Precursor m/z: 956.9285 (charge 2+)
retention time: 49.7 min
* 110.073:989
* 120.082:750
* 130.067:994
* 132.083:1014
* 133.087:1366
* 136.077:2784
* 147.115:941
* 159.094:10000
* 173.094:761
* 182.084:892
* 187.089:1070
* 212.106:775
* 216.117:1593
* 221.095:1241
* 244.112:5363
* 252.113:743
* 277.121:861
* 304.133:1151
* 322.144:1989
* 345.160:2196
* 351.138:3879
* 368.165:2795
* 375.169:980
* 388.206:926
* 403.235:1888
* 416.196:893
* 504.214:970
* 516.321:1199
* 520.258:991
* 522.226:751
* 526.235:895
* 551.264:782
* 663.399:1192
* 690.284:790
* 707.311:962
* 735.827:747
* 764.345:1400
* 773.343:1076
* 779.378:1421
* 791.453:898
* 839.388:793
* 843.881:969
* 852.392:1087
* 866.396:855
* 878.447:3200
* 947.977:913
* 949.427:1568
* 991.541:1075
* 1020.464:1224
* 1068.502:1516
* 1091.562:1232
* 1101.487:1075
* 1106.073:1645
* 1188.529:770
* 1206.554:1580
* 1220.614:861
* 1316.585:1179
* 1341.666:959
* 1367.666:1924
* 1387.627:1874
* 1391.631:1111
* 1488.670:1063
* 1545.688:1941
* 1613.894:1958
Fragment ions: [(182.08, "y1 +Y"), (368.17, "y2 +W"), (526.24, "y4 +TG"), (949.43, "y8"), (1020.46, "y9 +A"), (1206.55, "y10 +W"), (1391.63, "y12 +NA"), (221.10, "b2 +YG"), (322.14, "b3 +T"), (522.23, "b5 +AE"), (707.31, "b7 +NA"), (1101.49, "b10 +WAH"), (1188.53, "b11 +S"), (1316.59, "b12 +Q"), (1387.63, "b13 +A"), (1488.67, "b14 +T"), (1545.69, "b15 +G"), (773.34, "b15++"), (866.40, "b16++ +W"), (304.13, "b3-H2O"), (375.17, "b4-H2O"), (504.21, "b5-H2O"), (690.28, "b7-NH3"), (735.83, "b14-H2O++"), (764.35, "b15-H2O++"), (173.09, "int(TA)"), (216.12, "int(GW-CO)"), (244.11, "int(GW)"), (345.16, "int(TGW)"), (416.20, "int(ATGW)"), (110.07, "Imm-H"), (136.08, "Imm-Y"), (159.09, "Imm-W")]
Peptide: YGTAENAWAHSQATGWY [high, 99%]
Mods: none
Theoretical neutral mass: 1911.8176 Da
Explained intensity: 58%

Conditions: Sample conditions: material: bacterial cells; medium: meat simulation medium; time: exponential growth phase. Digestion was done with trypsin. The peptide ions were fragmented by HCD; the mass spectrometer was Q Exactive HF-X.